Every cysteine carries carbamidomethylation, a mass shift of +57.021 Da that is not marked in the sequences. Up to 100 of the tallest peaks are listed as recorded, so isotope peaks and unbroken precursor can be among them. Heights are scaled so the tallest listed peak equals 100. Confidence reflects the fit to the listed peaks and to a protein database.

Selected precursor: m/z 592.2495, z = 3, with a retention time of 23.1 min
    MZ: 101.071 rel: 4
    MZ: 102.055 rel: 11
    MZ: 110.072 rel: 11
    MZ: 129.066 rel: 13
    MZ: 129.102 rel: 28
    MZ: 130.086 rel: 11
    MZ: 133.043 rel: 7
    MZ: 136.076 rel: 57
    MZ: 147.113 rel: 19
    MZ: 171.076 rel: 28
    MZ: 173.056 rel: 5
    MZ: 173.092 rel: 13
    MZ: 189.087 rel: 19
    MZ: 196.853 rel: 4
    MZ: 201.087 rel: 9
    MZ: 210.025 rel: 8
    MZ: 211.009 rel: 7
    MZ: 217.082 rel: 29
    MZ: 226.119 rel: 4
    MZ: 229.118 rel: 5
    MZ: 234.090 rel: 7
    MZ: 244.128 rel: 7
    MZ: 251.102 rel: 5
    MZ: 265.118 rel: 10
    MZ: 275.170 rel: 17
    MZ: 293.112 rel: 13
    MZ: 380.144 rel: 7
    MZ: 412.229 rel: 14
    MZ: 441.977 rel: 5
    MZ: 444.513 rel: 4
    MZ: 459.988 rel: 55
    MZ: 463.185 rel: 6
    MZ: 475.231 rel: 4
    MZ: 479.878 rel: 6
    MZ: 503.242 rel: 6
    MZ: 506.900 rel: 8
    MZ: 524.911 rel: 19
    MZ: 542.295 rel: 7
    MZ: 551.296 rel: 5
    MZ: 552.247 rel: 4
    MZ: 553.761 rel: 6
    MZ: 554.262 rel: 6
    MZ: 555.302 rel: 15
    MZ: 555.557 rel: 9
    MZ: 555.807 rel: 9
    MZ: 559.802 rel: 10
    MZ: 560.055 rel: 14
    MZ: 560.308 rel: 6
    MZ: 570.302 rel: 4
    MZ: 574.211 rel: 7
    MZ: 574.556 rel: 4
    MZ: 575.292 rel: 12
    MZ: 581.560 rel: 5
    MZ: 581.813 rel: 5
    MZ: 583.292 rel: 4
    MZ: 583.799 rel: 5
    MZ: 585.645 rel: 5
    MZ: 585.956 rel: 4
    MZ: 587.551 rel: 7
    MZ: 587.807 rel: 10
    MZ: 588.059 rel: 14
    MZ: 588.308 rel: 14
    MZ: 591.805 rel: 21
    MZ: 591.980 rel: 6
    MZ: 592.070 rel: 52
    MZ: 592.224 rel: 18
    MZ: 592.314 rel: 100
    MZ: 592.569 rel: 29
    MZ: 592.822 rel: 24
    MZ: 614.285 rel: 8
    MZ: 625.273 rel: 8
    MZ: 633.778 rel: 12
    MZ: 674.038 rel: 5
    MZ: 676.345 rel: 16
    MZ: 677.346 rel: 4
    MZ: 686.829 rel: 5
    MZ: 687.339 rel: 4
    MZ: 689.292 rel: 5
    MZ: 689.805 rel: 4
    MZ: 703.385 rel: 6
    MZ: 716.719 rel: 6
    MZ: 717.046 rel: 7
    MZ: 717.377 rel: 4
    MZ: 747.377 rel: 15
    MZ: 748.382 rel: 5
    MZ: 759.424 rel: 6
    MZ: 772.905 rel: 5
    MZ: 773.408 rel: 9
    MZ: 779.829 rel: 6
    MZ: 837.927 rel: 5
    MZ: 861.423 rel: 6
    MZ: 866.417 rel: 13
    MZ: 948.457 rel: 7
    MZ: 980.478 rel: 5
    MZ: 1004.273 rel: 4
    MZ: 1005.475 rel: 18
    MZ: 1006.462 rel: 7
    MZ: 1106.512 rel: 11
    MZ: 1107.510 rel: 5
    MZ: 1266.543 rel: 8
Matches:
#1 TDYECTGSNATYHGAK (prob. 0.99)
Precursor error: +0.1 ppm; Bond coverage: 13 of 15; Protein: Catenin delta-2 (CTNND2, Q9UQB3); Protein's organism: Homo sapiens; Measured neutral mass: 1773.727 Da
Explained peaks:
ion	m/z
Imm-Y	136.076
b2	217.082
y1-H2O	129.102
a2	189.087
y1	147.113
y10	1005.475
y3	275.170
y6	676.345
y7	747.377
y4	412.229
y12 2+	633.778
y5	575.292
Imm-H	110.072
y1-NH3	130.086
y11	1106.512
Imm-E	102.055
y12	1266.543
y12-NH3 2+	625.273
Imm-C(cam)	133.043
y9	948.457
b3	380.144
y11 2+ iso1	554.262
y10 2+	503.242
y8	861.423
y11 2+	553.761
y14 2+	779.829
y11 iso1	1107.510
y13-H2O 2+	689.292
y7 iso1	748.382
y6 iso1	677.346

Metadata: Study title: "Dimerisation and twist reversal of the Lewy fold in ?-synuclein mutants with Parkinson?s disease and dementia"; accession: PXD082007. Sample species: Homo sapiens. The peptides result from digestion with trypsin. Precursor fragmentation: HCD.